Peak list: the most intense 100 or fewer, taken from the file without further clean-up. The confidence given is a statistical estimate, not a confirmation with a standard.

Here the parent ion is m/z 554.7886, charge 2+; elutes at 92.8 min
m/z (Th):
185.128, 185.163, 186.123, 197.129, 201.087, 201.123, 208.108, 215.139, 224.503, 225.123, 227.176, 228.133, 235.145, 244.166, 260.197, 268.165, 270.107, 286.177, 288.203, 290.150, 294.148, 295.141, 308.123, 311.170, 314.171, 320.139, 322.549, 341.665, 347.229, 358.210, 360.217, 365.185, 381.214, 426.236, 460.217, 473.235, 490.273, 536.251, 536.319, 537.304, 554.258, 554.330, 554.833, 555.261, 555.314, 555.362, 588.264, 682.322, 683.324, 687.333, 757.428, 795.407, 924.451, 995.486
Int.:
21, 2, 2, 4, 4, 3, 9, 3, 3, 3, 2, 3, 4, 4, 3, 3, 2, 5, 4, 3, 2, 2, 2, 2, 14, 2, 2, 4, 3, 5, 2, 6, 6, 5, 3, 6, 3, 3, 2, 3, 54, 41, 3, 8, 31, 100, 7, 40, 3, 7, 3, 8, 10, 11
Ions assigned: 185.128 = b2; 201.087 = AE internal; 268.165 = LPG internal; 286.177 = a3; 308.123 = GYS internal; 314.171 = b3; 341.665 = y6^2; 365.185 = y3; 682.322 = y6; 683.324 = y6 M+1; 795.407 = y7; 924.451 = y8; 995.486 = y9
Ranked matches: {"IAELPGYSMK": "very high, 99%"}
Modifications: none; Chemical formula: C50H81N11O15S; Calculated mass: 1107.5634 Da; Mass error: -0.7 ppm; Matched intensity: 27%; Bonds covered: 5 of 9; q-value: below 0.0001; Source protein: Probable glycine dehydrogenase (decarboxylating) subunit 1 (gcvPA, Q8KC05); Species: Chlorobaculum tepidum; Precursor neutral mass: 1107.563 Da; Order not shown by the fragments: P5-Y7, S8-K10

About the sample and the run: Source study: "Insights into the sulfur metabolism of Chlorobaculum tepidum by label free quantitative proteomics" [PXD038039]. The sample was obtained from Chlorobaculum tepidum TLS. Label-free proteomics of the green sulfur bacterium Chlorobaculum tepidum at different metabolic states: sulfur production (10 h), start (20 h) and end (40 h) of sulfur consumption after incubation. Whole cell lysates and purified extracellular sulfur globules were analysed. Conditions of this sample: material: whole cell lysate; time: 40 hours post incubation. Protein cleavage by trypsin. Acquired with HCD fragmentation.